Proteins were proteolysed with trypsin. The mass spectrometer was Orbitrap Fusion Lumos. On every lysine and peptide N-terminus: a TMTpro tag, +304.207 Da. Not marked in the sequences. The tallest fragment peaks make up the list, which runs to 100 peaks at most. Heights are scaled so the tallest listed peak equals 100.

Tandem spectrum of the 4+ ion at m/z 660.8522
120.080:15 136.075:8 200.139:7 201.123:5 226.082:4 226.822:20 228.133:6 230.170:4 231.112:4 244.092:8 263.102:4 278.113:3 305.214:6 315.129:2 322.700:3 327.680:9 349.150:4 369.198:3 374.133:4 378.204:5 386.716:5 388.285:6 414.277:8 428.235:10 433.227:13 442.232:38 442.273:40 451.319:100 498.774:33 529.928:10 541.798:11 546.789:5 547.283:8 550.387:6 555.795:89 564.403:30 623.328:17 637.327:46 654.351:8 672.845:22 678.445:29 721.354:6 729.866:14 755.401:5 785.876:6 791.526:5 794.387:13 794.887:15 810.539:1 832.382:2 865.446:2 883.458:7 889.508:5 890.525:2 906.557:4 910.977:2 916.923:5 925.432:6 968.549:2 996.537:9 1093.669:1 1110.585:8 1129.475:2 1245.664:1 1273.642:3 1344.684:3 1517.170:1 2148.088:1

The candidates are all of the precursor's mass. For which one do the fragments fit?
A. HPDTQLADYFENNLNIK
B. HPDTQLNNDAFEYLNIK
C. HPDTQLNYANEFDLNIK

C = HPDTQLNYANEFDLNIK.

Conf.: almost certain
Peak labels: 120.080 immonium F, 136.075 immonium Y, 200.139 internal LN-CO, 226.082 internal NE-H2O, 228.133 internal LN, 244.092 internal NE, 263.102 internal FD, 278.113 internal NY, 305.214 cleaved tag, 315.129 internal ANE, 327.680 b3++, 349.150 internal NYA, 369.198 b4-H2O++, 378.204 b4++, 414.277 a1+, 433.227 b5-H2O++, 442.232 b5++, 442.273 b1+, 451.319 y1+, 498.774 b6++, 546.789 b7-H2O++, 547.283 b7-NH3++, 555.795 b7++, 564.403 y2+, 637.327 b8++, 654.351 b3+, 672.845 b9++, 678.445 y3+, 721.354 b10-NH3++, 729.866 b10++, 755.401 b4+, 785.876 b11-NH3++, 791.526 y4+, 794.387 b11++, 794.887 b11++ iso1, 865.446 b5-H2O+, 883.458 b5+, 906.557 y5+, 916.923 b13-NH3++, 925.432 b13++, 968.549 a6+, 996.537 b6+, 1110.585 b7+, 1273.642 b8+, 1344.684 b9+